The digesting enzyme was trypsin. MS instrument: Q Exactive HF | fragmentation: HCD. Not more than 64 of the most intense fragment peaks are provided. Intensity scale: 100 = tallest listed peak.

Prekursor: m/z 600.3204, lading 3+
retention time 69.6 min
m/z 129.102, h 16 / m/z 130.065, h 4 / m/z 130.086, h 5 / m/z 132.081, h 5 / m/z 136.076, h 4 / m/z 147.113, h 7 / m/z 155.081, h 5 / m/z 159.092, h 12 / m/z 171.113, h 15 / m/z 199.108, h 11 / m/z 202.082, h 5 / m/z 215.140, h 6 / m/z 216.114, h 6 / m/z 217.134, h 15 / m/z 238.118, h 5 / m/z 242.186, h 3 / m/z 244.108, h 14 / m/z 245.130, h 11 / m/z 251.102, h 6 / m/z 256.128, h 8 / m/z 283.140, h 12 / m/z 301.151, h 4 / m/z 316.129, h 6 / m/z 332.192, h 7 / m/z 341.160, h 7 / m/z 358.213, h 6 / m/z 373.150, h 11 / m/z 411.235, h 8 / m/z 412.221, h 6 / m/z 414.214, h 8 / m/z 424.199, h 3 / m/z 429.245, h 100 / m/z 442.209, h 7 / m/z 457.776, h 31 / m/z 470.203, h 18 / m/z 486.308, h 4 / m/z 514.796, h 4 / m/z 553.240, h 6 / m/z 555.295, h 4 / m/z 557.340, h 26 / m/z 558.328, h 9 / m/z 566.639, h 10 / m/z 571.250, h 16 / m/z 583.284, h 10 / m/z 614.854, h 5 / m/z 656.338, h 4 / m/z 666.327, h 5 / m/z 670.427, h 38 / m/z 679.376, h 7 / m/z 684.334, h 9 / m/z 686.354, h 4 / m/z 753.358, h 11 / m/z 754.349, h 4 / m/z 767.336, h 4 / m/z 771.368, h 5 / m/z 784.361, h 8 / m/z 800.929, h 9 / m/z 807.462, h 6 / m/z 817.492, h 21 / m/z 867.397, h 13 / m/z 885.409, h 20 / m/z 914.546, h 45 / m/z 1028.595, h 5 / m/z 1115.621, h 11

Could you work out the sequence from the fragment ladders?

The precursor is at m/z 600.3204, its charge is 3+, and its neutral mass is 1797.939 Da.

From a start of water plus a proton (19.018), the y ions read from the C-terminal end:
y1 147.113: +128.095 = K
y3 332.192: +185.079 = a gap that could be A + N, or G + Q
y4 429.245: +97.053 = P
y5 557.340: +128.095 = K
y6 670.427: +113.087 = L/I
y7 817.492: +147.065 = F
y8 914.546: +97.054 = P
y9 1028.595: +114.049 = N
y10 1115.621: +87.026 = S
Last y -> MH+ (whole peptide): 683.33 = unidentified residues

b series, N-terminal residue first, counted from a proton (1.007):
b2 199.108: +198.101 = a gap that could be P + T
b3 256.128: +57.020 = G
b4 442.209: +186.081 = W
b5 571.250: +129.041 = E
b6 684.334: +113.084 = L/I
b7 771.368: +87.034 = S
b8 885.409: +114.041 = N

Combined: [198.101 Da]GWELSNPFLKP[185.079 Da]K. These steps give only the mass of each gap. Leu and Ile weigh the same, so both are written L.

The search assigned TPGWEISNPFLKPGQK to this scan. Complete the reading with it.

TP accounts for the 198.101 gap (calc. 198.100).
GQ accounts for the 185.079 gap (calc. 185.080).
Whole peptide: calculated 1797.941 Da, measured 1797.939.

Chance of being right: 99%
Peak identities: y1-H2O+ at 129.102 | y1-NH3+ at 130.086 | y1+ at 147.113 | int PG at 155.081 | immonium W at 159.092 | a2+ at 171.113 | b2+ at 199.108 | int SN at 202.082 | int GW-CO at 216.114 | int PF-CO at 217.134 | b3-H2O+ at 238.118 | int LK at 242.186 | int GW at 244.108 | int PF at 245.130 | b3+ at 256.128 | int PGQ at 283.140 | int WE at 316.129 | y3+ at 332.192 | int PGW at 341.160 | int PFL at 358.213 | int GWE at 373.150 | y4-H2O+ at 411.235 | y4-NH3+ at 412.221 | a4+ at 414.214 | b4-H2O+ at 424.199 | y4+ at 429.245 | b4+ at 442.209 | y8++ at 457.776 | int PGWE at 470.203 | int PFLK at 486.308 | y9++ at 514.796 | b5-H2O+ at 553.240 | y5+ at 557.340 | y15+++ at 566.639 | b5+ at 571.250 | int PGWEI at 583.284 | y11++ at 614.854 | a6+ at 656.338 | b6-H2O+ at 666.327 | y6+ at 670.427 | y12++ at 679.376 | b6+ at 684.334 | b7-H2O+ at 753.358 | b7+ at 771.368 | y14++ at 800.929 | y7+ at 817.492 | b8-H2O+ at 867.397 | b8+ at 885.409 | y8+ at 914.546 | y9+ at 1028.595 | y10+ at 1115.621